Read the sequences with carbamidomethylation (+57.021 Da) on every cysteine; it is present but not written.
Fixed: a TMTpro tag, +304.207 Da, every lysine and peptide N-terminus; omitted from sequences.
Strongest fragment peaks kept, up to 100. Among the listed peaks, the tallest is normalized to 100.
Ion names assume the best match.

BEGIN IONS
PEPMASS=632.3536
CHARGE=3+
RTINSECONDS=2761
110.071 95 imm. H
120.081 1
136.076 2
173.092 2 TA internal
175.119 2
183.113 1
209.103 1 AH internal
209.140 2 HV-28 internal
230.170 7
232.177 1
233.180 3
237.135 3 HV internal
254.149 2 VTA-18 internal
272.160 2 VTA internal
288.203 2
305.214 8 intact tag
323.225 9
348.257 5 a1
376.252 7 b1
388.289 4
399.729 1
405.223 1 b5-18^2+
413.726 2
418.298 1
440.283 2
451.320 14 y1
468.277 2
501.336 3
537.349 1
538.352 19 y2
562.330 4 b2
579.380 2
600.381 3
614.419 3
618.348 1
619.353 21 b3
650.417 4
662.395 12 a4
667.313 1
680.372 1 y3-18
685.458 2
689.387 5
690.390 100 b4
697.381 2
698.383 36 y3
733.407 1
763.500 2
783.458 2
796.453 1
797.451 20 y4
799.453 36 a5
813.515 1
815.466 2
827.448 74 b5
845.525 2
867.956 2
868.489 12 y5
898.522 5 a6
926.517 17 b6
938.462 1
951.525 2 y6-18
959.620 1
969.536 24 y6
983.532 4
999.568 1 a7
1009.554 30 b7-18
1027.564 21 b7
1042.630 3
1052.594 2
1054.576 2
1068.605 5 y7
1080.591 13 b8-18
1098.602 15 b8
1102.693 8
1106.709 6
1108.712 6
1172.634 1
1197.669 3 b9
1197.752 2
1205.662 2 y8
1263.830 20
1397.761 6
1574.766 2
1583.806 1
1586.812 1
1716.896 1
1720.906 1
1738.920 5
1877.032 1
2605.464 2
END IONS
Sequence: AWGAHVTAVCSK (confident)
PTMs: only the fixed ones; Precursor mass error: +0.5 ppm; Bonds covered: 11 of 11; Protein: Reticulon 4 interacting protein 1 (Rtn4ip1, A0ABK0LH61); Taxon: Rattus norvegicus; Precursor neutral mass: 1894.039 Da

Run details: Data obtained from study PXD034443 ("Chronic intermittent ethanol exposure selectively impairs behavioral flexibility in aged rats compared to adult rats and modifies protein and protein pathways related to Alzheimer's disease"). In terms of species, the sample is from Rattus norvegicus. Recorded for this sample: material: hippocampus; time: young adult (8 weeks old at start); tmt mix: ethanol gavage and water gavage rats; fraction: 14. Proteins were digested with trypsin. Spectra from Q Exactive HF.